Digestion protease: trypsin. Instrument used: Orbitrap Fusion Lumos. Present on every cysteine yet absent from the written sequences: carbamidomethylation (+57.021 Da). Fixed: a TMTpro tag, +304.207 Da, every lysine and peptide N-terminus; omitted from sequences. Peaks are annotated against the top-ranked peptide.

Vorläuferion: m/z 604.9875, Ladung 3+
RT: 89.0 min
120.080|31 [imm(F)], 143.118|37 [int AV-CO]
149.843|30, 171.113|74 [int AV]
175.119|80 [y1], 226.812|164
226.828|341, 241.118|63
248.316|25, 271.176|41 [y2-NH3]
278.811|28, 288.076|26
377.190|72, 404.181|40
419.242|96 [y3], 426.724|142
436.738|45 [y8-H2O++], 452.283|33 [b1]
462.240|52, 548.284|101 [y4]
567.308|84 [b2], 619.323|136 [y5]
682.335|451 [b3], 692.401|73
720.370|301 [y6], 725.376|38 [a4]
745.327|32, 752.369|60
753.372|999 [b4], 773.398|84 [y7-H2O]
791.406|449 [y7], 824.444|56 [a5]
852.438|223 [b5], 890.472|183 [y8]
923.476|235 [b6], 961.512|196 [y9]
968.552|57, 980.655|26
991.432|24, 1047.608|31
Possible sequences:
* FDDAVAVATAEMLR: very high, 99%
Modified residues: only the fixed ones
Calculated monoisotopic mass: 1811.9412 Da
Mass error: -0.3 ppm
Matched intensity: 76%
Bond coverage: 12 of 13
Order not fixed by the main ion series: M12-L13